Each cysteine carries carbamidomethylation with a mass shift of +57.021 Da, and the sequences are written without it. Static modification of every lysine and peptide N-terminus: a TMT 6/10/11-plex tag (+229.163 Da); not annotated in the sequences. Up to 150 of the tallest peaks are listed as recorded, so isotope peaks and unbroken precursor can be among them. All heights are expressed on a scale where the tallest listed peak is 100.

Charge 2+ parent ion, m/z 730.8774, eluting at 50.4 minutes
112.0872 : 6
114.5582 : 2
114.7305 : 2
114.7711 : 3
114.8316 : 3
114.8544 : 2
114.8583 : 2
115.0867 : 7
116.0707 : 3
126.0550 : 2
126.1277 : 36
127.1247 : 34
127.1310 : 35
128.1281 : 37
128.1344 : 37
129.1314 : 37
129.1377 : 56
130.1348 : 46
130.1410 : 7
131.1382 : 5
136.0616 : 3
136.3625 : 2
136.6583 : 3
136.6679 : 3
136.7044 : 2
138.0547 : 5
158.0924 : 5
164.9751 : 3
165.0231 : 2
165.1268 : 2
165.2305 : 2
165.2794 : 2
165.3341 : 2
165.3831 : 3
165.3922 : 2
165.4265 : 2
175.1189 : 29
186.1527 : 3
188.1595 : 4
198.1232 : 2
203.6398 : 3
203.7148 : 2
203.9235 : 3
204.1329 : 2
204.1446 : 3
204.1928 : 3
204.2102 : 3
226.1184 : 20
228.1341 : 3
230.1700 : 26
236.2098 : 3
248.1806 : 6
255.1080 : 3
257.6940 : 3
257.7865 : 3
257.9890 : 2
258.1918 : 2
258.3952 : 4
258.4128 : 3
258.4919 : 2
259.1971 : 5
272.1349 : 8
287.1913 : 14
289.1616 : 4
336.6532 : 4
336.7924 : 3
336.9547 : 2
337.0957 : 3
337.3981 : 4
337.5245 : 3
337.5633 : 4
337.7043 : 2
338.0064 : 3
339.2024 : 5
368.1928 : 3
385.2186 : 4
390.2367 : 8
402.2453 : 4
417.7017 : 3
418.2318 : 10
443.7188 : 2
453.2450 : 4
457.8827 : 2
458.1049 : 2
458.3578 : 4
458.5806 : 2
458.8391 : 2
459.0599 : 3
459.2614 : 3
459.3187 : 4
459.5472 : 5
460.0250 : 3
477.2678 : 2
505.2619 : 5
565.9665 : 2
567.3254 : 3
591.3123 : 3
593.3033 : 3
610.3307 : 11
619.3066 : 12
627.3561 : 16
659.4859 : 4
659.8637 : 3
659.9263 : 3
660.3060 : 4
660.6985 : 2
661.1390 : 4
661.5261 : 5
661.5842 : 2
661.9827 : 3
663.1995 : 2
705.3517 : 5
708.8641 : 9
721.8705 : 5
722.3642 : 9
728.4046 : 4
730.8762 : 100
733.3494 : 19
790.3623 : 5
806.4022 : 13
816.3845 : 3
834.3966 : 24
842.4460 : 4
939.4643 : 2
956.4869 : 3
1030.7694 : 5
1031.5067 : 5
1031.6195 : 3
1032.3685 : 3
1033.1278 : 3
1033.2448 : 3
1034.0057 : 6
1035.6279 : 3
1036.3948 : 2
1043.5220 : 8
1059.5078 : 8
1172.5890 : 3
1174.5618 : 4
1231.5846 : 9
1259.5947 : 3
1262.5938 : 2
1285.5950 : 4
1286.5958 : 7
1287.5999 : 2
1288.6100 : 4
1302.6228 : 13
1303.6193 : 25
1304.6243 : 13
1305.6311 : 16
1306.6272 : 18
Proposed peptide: GMSNNTPQLNR (99%)
Elemental formula: C56[13C]4H102N19[15N]O20S
Calculated mass: 1459.7405 Da
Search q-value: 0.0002
Species: Mus musculus
Residues whose order the peaks leave open: P7-Q8
Marked peaks: 112.0872 = imm. R-NH3 | 126.1277 = reporter ion | 127.1247 = reporter ion | 127.1310 = reporter ion | 128.1281 = reporter ion | 128.1344 = reporter ion | 129.1314 = reporter ion | 129.1377 = reporter ion | 130.1348 = reporter ion | 130.1410 = reporter ion | 131.1382 = reporter ion | 158.0924 = y1-NH3 | 175.1189 = y1 | 230.1700 = intact tag | 259.1971 = a1 | 272.1349 = y2-NH3 | 287.1913 = b1 | 289.1616 = y2 | 339.2024 = int PQL | 385.2186 = y3-NH3 | 390.2367 = a2 | 402.2453 = y3 | 418.2318 = b2 | 453.2450 = int PQLN | 477.2678 = a3 | 505.2619 = b3 | 591.3123 = a4 | 610.3307 = y5-NH3 | 619.3066 = b4 | 627.3561 = y5 | 705.3517 = a5 | 721.8705 = precursor-H2O^2 | 722.3642 = precursor-NH3^2 | 728.4046 = y6 | 730.8762 = precursor^2 | 733.3494 = b5 | 806.4022 = a6 | 816.3845 = b6-H2O | 834.3966 = b6 | 842.4460 = y7 | 939.4643 = y8-NH3 | 956.4869 = y8 | 1031.5067 = a8 | 1043.5220 = y9 | 1059.5078 = b8 | 1172.5890 = b9 | 1174.5618 = y10

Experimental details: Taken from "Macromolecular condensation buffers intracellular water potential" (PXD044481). The sample material stems from Mus musculus. The sample: material: primary lung fibroblasts; tmt channels: control, hypoosmotic, hyperosmotic, low temperature, high temperature (duplicates) mixed in one run. Protease: trypsin. Fragment spectra were generated by HCD and measured on Q Exactive.